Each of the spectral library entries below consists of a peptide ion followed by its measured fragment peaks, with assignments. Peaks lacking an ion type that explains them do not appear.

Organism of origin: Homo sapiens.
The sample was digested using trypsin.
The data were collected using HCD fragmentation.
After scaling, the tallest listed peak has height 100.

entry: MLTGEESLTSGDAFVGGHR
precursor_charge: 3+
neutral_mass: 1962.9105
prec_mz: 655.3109
          mz    Intensity          Ion
--------------------------------------
     110.072           10   immonium H
     120.081           24   immonium F
     159.077           11  internal TG
     175.120           30           y1
     187.072           10  internal GE
     187.145            6 internal LT-CO
     197.130            6 internal LT-H2O
     201.124            8  internal SL
     215.140            9  internal LT
     217.138          100           a2
     241.083            7 internal EE-H2O
     245.133           18           b2
     259.093            8  internal EE
     260.088            6 internal SGD
     288.120            8 internal TGE
     346.180            8           b3
     369.202            8           y3
     409.199            5       y4-NH3
     417.161            6 internal TGEE
     426.223           71           y4
     525.292           50           y5
     552.272            7        y11^2
     672.361           38           y6
     743.399           44           y7
     843.396            5       b8-H2O
     858.423           12           y8
     915.446           36           y9
    1002.478           45          y10
    1103.528           48          y11
    1216.617            7          y12
    1303.647            8          y13
$$$$
Match probability: 0.99